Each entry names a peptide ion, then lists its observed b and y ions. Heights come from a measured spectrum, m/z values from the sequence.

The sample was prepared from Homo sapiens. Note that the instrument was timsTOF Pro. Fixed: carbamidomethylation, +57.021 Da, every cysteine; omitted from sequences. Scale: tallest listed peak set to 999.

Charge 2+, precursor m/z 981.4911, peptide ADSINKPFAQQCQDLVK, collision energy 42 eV
359.27  999 y3+; 501.23  984 b5+; 629.33  439 b6+; 890.44  802 y7+
1072.54  409 b10+; 1333.66  575 y11+

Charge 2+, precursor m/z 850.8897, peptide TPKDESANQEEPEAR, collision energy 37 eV
246.16  207 y2+; 327.20  360 b3+; 375.20  387 y3+; 442.23  999 b4+
472.25  603 y4+; 571.27  576 b5+; 601.29  612 y5+; 658.30  648 b6+
729.34  324 b7+; 730.34  441 y6+; 843.38  837 b8+; 858.40  198 y7+
971.44  360 b9+; 972.44  387 y8+; 1043.48  90 y9+; 1100.49  423 b10+
1130.51  378 y10+; 1229.53  225 b11+; 1259.55  117 y11+; 1374.58  207 y12+

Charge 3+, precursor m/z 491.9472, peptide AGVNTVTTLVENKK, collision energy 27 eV
443.22  141 b5+; 466.77  960 y8++; 518.29  154 y4+; 617.36  692 y5+
623.85  320 y11++; 643.34  295 b7+; 730.45  999 y6+; 831.49  141 y7+
932.54  359 y8+; 1031.61  512 y9+

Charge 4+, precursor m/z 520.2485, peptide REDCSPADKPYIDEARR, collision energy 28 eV
401.18  951 b3+; 510.27  412 y8++; 531.30  872 y4+; 561.21  999 b4+
574.31  729 y9++; 631.83  333 y10++; 646.33  396 y5+; 648.24  365 b5+
667.35  650 y11++; 816.33  745 b7+; 931.36  507 b8+; 1019.53  602 y8+

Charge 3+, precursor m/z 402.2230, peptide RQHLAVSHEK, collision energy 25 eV
268.16  712 b4++; 285.17  643 b2+; 303.68  623 b5++; 413.21  237 y3+
422.23  999 b3+; 500.25  237 y4+; 535.31  524 b4+; 599.31  257 y5+
606.35  742 b5+; 670.35  455 y6+; 705.42  455 b6+; 783.44  247 y7+
792.45  633 b7+

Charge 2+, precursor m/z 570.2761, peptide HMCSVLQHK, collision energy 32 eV
269.11  830 b2+; 284.17  986 y2+; 412.23  753 y3+; 429.14  285 b3+
516.17  726 b4+; 525.31  675 y4+; 615.24  298 b5+; 624.38  999 y5+
711.41  311 y6+; 728.32  130 b6+; 856.38  272 b7+; 871.45  260 y7+
1002.49  298 y8+

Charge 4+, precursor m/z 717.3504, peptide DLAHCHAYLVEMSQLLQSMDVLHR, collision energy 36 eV
312.18  485 y2+; 320.18  337 y5++; 367.66  388 b6++; 403.17  542 b7++
425.26  160 y3+; 429.22  360 y7++; 437.21  525 b4+; 484.71  891 b8++
493.25  365 y8++; 524.33  211 y4+; 541.25  999 b9++; 549.79  645 y9++
590.78  622 b10++; 597.24  274 b5+; 606.33  411 y10++; 639.36  542 y5+
655.30  668 b11++; 670.36  200 y11++; 713.88  394 y12++; 720.82  263 b12++
734.30  268 b6+; 764.34  245 b13++; 770.40  245 y6+; 805.34  257 b7+
828.37  303 b14++; 843.92  131 y14++; 857.43  725 y7+; 884.91  417 b15++
893.45  148 y15++; 941.45  120 b16++; 968.40  320 b8+; 985.49  565 y8+
1005.48  308 b17++; 1031.53  57 y17++; 1081.49  354 b9+; 1098.57  120 y9+
1135.57  245 y19++; 1180.56  200 b10+; 1211.66  177 y10+; 1309.60  63 b11+

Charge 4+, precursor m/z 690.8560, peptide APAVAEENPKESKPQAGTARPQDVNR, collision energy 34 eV
240.13  685 b3+; 339.20  281 b4+; 388.23  570 y3+; 410.24  231 b5+
503.26  215 y4+; 504.26  83 b10++; 539.28  223 b6+; 557.29  503 y10++
592.81  83 y11++; 631.32  528 y5+; 656.84  454 y12++; 668.33  91 b7+
676.35  751 b13++; 705.37  999 y13++; 728.37  165 y6+; 769.41  305 y14++
782.37  396 b8+; 812.93  182 y15++; 877.45  611 y16++; 879.42  91 b9+
903.46  528 b18++; 941.50  289 y17++; 990.02  982 y18++; 1047.05  528 y19++
1111.57  355 y20++; 1184.61  107 y11+; 1211.61  429 y22++

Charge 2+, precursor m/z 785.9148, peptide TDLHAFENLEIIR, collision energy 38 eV
217.08  340 b2+; 288.20  709 y2+; 467.22  999 b4+; 530.33  100 y4+
538.26  699 b5+; 643.41  440 y5+; 685.33  619 b6+; 757.46  679 y6+
814.37  519 b7+; 886.50  629 y7+; 1033.57  370 y8+; 1104.60  689 y9+
1170.54  509 b10+

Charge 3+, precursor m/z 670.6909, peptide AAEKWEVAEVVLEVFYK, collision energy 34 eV
310.18  780 y2+; 343.18  202 y5++; 358.17  631 b6++; 400.22  96 b4+
407.71  447 b7++; 443.23  482 b8++; 449.26  88 y7++; 457.24  798 y3+
507.75  517 b9++; 556.31  315 y4+; 586.30  500 b5+; 606.82  350 b11++
663.36  272 b12++; 685.36  824 y5+; 715.34  482 b6+; 798.44  999 y6+
814.41  333 b7+; 885.45  184 b8+; 897.51  298 y7+; 934.50  202 y15++
996.58  263 y8+; 1014.49  377 b9+; 1113.56  447 b10+; 1125.62  386 y9+
1212.63  88 b11+

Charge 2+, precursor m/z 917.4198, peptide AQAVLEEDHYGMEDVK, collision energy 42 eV
200.10  531 b2+; 246.18  380 y2+; 271.14  999 b3+; 361.21  190 y3+
370.21  79 b4+; 483.29  468 b5+; 490.25  317 y4+; 612.34  301 b6+
678.31  714 y6+; 741.38  182 b7+; 841.38  198 y7+; 978.43  626 y8+
993.46  230 b9+; 1093.46  198 y9+; 1156.53  420 b10+; 1222.50  174 y10+
1344.59  174 b12+; 1351.55  523 y11+; 1464.63  166 y12+

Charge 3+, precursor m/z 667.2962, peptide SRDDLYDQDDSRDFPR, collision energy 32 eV
389.20  999 y6++; 419.24  495 y3+; 446.72  766 y7++; 474.19  398 b4+
568.26  213 y9++; 587.28  534 b5+; 625.77  233 y10++; 707.31  475 y11++
750.34  204 b6+; 763.85  145 y12++; 791.32  514 b13++; 865.37  340 b7+